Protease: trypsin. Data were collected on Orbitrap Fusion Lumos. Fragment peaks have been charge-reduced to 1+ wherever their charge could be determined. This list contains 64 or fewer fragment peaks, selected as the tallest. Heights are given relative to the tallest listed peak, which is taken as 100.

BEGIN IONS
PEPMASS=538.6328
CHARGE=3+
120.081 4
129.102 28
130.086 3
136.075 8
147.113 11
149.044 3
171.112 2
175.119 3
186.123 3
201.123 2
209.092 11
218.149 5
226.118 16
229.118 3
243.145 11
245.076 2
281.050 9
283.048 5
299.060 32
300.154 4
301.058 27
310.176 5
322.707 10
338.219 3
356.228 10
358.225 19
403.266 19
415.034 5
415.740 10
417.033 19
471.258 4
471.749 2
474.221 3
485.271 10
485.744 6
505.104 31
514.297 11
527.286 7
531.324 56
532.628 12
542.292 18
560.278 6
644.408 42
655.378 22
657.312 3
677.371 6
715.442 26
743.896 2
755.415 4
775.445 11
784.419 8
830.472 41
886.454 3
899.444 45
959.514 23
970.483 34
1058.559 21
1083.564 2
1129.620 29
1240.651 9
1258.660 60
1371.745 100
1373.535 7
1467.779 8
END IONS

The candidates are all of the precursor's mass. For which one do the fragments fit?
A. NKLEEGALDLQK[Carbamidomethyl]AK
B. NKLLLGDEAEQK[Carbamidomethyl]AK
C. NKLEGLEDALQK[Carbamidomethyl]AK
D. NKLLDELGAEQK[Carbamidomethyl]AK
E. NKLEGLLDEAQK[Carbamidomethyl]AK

Option C: NKLEGLEDALQK[Carbamidomethyl]AK. The number of matched b and y ions is 17 for A, 11 for B, 25 for C, 11 for D and 15 for E.

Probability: 0.90
Assigned peaks:
  129.102 y1-18
  130.086 y1-17
  147.113 y1
  171.112 int. GL
  201.123 y2-17
  218.149 y2
  226.118 b2-17
  243.145 b2
  245.076 int. ED
  300.154 int. LEG
  322.707 y5^2
  338.219 b3-18
  356.228 b3
  358.225 y6^2
  403.266 y3
  415.740 y7^2
  471.258 y8-18^2
  471.749 y8-17^2
  485.271 b4
  485.744 b9^2
  514.297 y4-17
  531.324 y4
  532.628 precursor-18^3
  542.292 b5
  644.408 y5
  655.378 b6
  677.371 y12-18^2
  715.442 y6
  784.419 b7
  830.472 y7
  899.444 b8
  959.514 y8
  970.483 b9
  1083.564 b10
  1129.620 y10
  1240.651 y11-18
  1258.660 y11
  1371.745 y12
  1467.779 b13